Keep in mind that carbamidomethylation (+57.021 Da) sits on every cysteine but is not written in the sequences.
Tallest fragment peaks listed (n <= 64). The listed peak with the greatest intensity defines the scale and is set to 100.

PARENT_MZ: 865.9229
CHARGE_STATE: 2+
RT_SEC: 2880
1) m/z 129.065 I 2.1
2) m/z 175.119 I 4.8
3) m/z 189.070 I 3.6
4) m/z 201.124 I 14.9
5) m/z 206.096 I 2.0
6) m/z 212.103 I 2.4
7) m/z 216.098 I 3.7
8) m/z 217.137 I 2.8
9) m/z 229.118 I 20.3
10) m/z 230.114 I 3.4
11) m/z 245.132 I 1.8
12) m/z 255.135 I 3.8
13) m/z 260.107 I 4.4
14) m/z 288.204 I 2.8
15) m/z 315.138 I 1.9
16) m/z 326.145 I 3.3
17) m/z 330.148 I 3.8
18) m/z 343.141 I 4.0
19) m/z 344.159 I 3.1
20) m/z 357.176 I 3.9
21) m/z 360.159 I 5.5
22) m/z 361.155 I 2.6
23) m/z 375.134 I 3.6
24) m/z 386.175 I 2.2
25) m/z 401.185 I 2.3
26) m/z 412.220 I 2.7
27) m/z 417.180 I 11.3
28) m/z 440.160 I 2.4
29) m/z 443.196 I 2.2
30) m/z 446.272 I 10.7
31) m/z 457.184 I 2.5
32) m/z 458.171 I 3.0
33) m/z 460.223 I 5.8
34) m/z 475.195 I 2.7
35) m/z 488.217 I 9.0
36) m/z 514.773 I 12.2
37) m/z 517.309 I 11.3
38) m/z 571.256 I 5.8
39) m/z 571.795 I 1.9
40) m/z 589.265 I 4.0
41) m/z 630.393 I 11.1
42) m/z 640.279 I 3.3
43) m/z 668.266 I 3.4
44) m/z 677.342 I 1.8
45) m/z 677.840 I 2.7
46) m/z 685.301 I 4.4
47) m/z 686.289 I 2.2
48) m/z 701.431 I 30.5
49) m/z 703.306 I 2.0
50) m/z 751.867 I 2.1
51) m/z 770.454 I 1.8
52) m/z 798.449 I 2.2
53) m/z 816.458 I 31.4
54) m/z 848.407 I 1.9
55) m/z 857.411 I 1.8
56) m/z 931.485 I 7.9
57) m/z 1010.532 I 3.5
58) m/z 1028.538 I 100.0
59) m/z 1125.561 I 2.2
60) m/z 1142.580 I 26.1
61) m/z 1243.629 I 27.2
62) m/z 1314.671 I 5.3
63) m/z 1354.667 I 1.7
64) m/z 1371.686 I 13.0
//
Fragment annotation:
m/z 175.12: y1+
m/z 288.20: y2+
m/z 446.27: y4+
m/z 517.31: y5+
m/z 630.39: y6+
m/z 701.43: y7+
m/z 816.46: y8+
m/z 931.49: y9+
m/z 1028.54: y10+
m/z 514.77: y10++
m/z 1142.58: y11+
m/z 571.80: y11++
m/z 1243.63: y12+
m/z 1314.67: y13+
m/z 1371.69: y14+
m/z 751.87: y15++
m/z 229.12: b2+
m/z 360.16: b3+
m/z 417.18: b4+
m/z 488.22: b5+
m/z 589.27: b6+
m/z 703.31: b7+
m/z 798.45: y8-H2O+
m/z 1010.53: y10-H2O+
m/z 1125.56: y11-NH3+
m/z 1354.67: y14-NH3+
m/z 677.34: y14-H2O++
m/z 677.84: y14-NH3++
m/z 571.26: b6-H2O+
m/z 685.30: b7-H2O+
m/z 201.12: a2+
m/z 460.22: a5+
m/z 857.41: precursor-NH3++
m/z 129.07: internal-GA
m/z 189.07: internal-MG
m/z 212.10: internal-NP
m/z 216.10: internal-TN
m/z 217.14: internal-LM-CO
m/z 230.11: internal-GAT
m/z 245.13: internal-LM
m/z 260.11: internal-MGA
m/z 344.16: internal-GATN
m/z 361.16: internal-MGAT
Suggested sequence: DLMGATNPDN[+0.9840]ALAGTLR
Est. probability: 99%
Elemental formula: C71H119N21O27S; Protein match: Nucleoside diphosphate kinase (ndk, Q7N710); Location: 88-104; Organism: Photorhabdus laumondii; Order taken from the database: D1-L2, G14-T15

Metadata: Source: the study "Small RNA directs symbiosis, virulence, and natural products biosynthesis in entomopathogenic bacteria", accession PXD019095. The sample originates from Photorhabdus laumondii. The study examines how the Hfq-dependent small RNA ArcZ controls specialized metabolite production in entomopathogenic bacteria by base-pairing with the mRNA of the repressor HexA. Label-free proteomics of bacterial cell pellets was used alongside transcriptomics to describe the regulon. The proteins underwent trypsin digestion. These spectra were measured on Q Exactive.